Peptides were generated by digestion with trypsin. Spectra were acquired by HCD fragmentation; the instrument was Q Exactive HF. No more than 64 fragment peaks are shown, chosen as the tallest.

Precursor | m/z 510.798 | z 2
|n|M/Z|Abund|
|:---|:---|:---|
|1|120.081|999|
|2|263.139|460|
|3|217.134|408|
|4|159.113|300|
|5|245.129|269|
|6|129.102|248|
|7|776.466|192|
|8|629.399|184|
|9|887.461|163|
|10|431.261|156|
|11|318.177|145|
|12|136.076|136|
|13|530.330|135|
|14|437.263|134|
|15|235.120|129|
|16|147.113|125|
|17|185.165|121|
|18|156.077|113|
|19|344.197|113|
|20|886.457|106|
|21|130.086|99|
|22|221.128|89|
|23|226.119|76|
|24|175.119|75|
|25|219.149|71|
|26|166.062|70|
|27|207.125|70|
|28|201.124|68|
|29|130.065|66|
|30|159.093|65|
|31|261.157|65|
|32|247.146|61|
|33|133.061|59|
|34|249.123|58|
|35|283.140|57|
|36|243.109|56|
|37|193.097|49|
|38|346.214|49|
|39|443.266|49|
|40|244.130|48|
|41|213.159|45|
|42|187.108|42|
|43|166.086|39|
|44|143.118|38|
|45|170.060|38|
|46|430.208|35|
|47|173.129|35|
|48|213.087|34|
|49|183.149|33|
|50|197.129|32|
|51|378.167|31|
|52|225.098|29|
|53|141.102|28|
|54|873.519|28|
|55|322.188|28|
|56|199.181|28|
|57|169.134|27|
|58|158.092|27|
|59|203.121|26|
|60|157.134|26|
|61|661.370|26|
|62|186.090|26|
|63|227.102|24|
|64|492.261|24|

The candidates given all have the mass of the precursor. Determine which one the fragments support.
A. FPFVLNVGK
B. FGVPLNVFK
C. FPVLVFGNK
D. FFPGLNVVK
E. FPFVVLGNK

Answer: E, FPFVVLGNK.

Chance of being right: 0.99
Matched peaks:
- 120.081: imm. F
- 217.134: a2
- 245.129: b2
- 129.102: y1-H2O
- 776.466: y7
- 629.399: y6
- 431.261: y4
- 318.177: y3
- 530.330: y5
- 437.263: y8^2
- 147.113: y1
- 185.165: internal VL-CO
- 344.197: internal PFV
- 130.086: y1-NH3
- 219.149: internal FV-CO
- 261.157: y2
- 247.146: internal FV
- 346.214: internal FVV
- 443.266: internal PFVV
- 244.130: y2-NH3
- 213.159: internal VL
- 873.519: y8